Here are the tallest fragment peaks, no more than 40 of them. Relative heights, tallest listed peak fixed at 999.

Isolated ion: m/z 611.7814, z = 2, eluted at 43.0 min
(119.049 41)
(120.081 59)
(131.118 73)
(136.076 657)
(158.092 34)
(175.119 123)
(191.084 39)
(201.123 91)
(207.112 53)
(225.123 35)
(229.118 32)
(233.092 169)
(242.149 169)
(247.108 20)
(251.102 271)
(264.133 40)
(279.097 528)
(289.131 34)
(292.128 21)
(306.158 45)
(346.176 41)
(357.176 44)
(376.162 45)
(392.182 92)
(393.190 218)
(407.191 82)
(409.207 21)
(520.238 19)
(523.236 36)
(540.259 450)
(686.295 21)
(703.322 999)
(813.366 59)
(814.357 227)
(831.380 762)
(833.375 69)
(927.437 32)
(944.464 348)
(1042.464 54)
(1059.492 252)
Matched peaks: y5 (703.322) | y6 (831.380) | imm(Y) (136.076) | b2 (279.097) | y4 (540.259) | y7 (944.464) | a2 (251.102) | y8 (1059.492) | y6-17 (814.357) | y3 (393.190) | int. IQ (242.149) | y1 (175.119) | b3 (392.182) | int. DI-28 (201.123) | y6-18^2+ (407.191) | y6-18 (813.366) | imm(F) (120.081) | y8-17 (1042.464) | y2 (306.158) | y3-17 (376.162) | int. DIQ (357.176) | int. QY-28 (264.133) | y4-17 (523.236) | y1-17 (158.092) | y2-17 (289.131) | int. DI (229.118) | y7-17 (927.437) | y5-17 (686.295) | int. QY (292.128) | b4 (520.238)
Proposed sequence: YDIQYFSMR
ID confidence: 0.99
Mods: none | Calculated mass: 1221.5488 Da | Precursor mass error: -0.5 ppm | Intensity explained: 91% | Order taken from the database: none

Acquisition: Taxonomy: Homo sapiens. Precursors were fragmented using HCD.